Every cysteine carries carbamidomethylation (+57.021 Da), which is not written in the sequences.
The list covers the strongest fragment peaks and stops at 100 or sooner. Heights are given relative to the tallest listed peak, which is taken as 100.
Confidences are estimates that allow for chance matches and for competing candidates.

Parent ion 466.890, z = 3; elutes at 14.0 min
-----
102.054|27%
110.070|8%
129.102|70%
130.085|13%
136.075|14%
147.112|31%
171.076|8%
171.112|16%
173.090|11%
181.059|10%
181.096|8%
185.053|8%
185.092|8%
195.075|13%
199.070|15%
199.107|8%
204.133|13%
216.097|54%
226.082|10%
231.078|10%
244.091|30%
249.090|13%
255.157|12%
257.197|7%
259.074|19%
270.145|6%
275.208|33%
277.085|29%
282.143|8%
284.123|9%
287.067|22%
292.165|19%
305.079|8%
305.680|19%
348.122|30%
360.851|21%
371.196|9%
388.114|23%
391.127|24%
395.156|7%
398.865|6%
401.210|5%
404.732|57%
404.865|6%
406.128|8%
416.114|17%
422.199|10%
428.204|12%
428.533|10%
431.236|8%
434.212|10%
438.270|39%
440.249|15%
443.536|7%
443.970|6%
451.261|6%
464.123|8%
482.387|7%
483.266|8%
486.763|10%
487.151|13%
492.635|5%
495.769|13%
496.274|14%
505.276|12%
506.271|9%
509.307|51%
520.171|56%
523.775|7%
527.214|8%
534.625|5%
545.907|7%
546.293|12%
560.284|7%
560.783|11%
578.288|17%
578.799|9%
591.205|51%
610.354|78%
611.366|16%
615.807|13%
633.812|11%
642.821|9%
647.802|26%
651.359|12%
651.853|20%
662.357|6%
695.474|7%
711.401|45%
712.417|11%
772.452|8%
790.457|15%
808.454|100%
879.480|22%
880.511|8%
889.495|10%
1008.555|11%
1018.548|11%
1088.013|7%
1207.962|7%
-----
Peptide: NEM(+15.99)EAPTTAYKK (99%)
Modified residues: oxidation on M3
Elemental formula: C59H95N15O22S
Monoisotopic mass: 1397.6497 Da
Protein match: Hematopoietic lineage cell-specific protein (HCLS1, P14317)
Residues: 213-224
Protein's organism: Homo sapiens
Observed mass: 1397.648 Da
Residues the ladder does not order: N1-E2
Peaks accounted for: 808.454 y7 | 610.354 y5 | 129.102 y1-18 | 404.732 y7^2+ | 520.171 b4 | 216.097 a2 | 509.307 y4 | 591.205 b5 | 711.401 y6 | 438.270 y3 | 275.208 y2 | 147.112 y1 | 348.122 int M(+15.99)EA | 244.091 b2 | 277.085 int EM(+15.99) | 102.054 imm. E | 391.127 b3 | 388.114 int EM(+15.99)E-18 | 292.165 int YK | 305.680 y5^2+ | 259.074 int EM(+15.99)-18 | 578.288 y10^2+ | 171.112 int PT-28 | 440.249 y8^2+ | 496.274 y9-18^2+ 13C | 136.075 imm. Y | 130.085 y1-17 | 249.090 int EM(+15.99)-28 | 495.769 y9-18^2+ | 255.157 y4^2+ | 173.090 int TA | 226.082 b2-18 | 181.096 int PT-18 | 199.107 int PT | 406.128 int EM(+15.99)E | 257.197 y2-18 | 270.145 int APT

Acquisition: Organism(s): Homo sapiens. Precursor fragmentation: HCD.